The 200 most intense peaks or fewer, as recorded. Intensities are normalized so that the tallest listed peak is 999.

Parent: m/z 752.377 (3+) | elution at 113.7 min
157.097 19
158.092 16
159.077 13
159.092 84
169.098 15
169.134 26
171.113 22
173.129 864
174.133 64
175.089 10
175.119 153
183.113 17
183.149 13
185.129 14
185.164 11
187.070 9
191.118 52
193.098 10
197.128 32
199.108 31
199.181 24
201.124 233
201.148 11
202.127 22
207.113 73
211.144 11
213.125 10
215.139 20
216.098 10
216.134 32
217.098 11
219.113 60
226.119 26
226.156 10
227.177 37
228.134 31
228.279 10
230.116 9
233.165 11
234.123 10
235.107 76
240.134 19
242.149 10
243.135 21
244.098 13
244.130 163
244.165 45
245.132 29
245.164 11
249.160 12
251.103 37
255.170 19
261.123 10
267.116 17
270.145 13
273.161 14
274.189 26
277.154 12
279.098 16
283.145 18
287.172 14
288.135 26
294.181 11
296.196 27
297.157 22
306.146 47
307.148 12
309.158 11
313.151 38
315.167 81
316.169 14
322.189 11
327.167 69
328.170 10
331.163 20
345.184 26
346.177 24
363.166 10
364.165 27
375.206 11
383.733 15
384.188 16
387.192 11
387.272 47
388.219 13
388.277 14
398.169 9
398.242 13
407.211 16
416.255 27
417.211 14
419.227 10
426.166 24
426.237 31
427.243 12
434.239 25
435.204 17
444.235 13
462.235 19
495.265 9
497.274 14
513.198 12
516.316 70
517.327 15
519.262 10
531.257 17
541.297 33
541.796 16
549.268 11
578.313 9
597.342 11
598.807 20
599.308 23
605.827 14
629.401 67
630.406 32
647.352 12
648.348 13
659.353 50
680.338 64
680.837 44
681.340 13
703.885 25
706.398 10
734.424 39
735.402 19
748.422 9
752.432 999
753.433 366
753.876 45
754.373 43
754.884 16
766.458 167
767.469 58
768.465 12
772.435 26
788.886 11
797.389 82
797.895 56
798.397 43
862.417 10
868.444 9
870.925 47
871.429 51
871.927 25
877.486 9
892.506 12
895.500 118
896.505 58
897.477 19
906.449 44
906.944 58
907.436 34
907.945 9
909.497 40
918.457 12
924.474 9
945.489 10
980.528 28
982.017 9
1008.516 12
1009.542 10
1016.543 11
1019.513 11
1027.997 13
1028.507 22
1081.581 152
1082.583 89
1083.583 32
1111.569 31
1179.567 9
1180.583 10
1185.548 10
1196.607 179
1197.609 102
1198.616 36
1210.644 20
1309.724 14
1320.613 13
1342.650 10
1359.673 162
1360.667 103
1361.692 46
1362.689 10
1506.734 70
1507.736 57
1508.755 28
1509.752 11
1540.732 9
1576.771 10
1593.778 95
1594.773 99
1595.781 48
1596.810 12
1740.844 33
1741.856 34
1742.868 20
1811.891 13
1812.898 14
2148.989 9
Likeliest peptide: SISGVAFSFYDWEHLELVR
How sure: 99%
Modified residues: none | Molecular formula: C106H151N25O30 | Share of listed intensity explained: 61% | Measured neutral mass: 2254.109 Da
Peak annotations: 157.097: int. GV, 158.092: y1-NH3, 159.092: imm W, 171.113: int. VA, 173.129: a2, 174.133: a2 iso1, 175.119: y1, 183.113: b2-H2O, 191.118: int. AF-CO, 201.124: b2, 202.127: b2 iso1, 207.113: int. FS-CO, 215.139: int. LE-CO, 217.098: int. FS-H2O, 219.113: int. AF, 226.119: int. SGV-H2O, 228.134: int. GVA, 235.107: int. FS, 243.135: int. LE, 244.130: int. SGV, 245.132: int. SGV iso1, 251.103: int. YD-CO, 270.145: b3-H2O, 274.189: y2, 279.098: int. YD, 288.135: int. AFS-H2O, 306.146: int. AFS, 307.148: int. AFS iso1, 315.167: int. SGVA, 316.169: int. SGVA iso1, 327.167: b4-H2O, 328.170: b4-H2O iso1, 375.206: int. GVAF, 383.733: y6²⁺, 387.272: y3, 388.277: y3 iso1, 398.169: int. SFY, 426.166: int. FYD, 426.237: b5-H2O, 427.243: b5-H2O iso1, 497.274: b6-H2O, 513.198: int. SFYD, 516.316: y4, 541.297: y8²⁺, 541.796: y8²⁺ iso1, 598.807: y9²⁺, 599.308: y9²⁺ iso1, 629.401: y5, 630.406: y5 iso1, 680.338: y10²⁺, 680.837: y10²⁺ iso1, 681.340: y10²⁺ iso2, 766.458: y6, 767.469: y6 iso1, 797.389: y12²⁺, 797.895: y12²⁺ iso1, 798.397: y12²⁺ iso2, 862.417: y13-NH3²⁺, 870.925: y13²⁺, 871.429: y13²⁺ iso1, 871.927: y13²⁺ iso2, 877.486: y7-H2O, 895.500: y7, 896.505: y7 iso1, 906.449: y14²⁺, 906.944: y14²⁺ iso1, 1027.997: y17²⁺, 1028.507: y17²⁺ iso1, 1081.581: y8, 1082.583: y8 iso1, 1083.583: y8 iso2, 1196.607: y9, 1197.609: y9 iso1, 1198.616: y9 iso2, 1342.650: y10-NH3, 1359.673: y10, 1360.667: y10 iso1, 1506.734: y11, 1507.736: y11 iso1, 1593.778: y12, 1594.773: y12 iso1, 1595.781: y12 iso2, 1740.844: y13, 1741.856: y13 iso1, 1742.868: y13 iso2, 1811.891: y14, 1812.898: y14 iso1

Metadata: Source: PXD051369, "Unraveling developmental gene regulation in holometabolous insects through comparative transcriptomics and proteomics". The sample under study is from Bombyx mori. Proteolysis: trypsin. Mass spectrometer: Orbitrap Exploris 480. Fragmentation method: HCD.